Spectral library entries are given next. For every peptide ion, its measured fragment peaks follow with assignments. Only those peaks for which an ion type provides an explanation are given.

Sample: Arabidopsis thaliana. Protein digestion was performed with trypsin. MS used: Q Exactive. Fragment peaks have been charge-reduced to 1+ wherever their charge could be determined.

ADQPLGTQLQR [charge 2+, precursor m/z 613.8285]
m/z=187.071, rel=42, annotation=b(2)
m/z=315.128, rel=49, annotation=b(3)
m/z=416.259, rel=38, annotation=y(3)
m/z=702.385, rel=347, annotation=y(6)
m/z=815.473, rel=104, annotation=y(7)
m/z=895.499, rel=29, annotation=y(8)-NH3
m/z=912.522, rel=1000, annotation=y(8)
m/z=1022.570, rel=159, annotation=y(9)-H2O
Estimated probability: 0.99

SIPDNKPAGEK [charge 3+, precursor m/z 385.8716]
m/z=129.103, rel=252, annotation=y(1)-H2O
m/z=147.113, rel=57, annotation=y(1)
m/z=173.129, rel=586, annotation=a(2)
m/z=185.092, rel=20, annotation=int. PD-CO
m/z=201.124, rel=76, annotation=b(2)
m/z=213.088, rel=49, annotation=int. PD
m/z=243.146, rel=23, annotation=int. NK
m/z=327.130, rel=40, annotation=int. PDN
m/z=355.163, rel=23, annotation=int. PAGE
m/z=372.206, rel=95, annotation=y(7)++
m/z=404.214, rel=30, annotation=y(4)
m/z=429.720, rel=102, annotation=y(8)++
m/z=469.734, rel=19, annotation=y(9)-NH3++
m/z=483.258, rel=24, annotation=y(5)-H2O
m/z=501.268, rel=393, annotation=y(5)
m/z=611.356, rel=17, annotation=y(6)-H2O
m/z=743.407, rel=117, annotation=y(7)
m/z=858.436, rel=155, annotation=y(8)
m/z=955.487, rel=1000, annotation=y(9)
Estimated probability: 0.99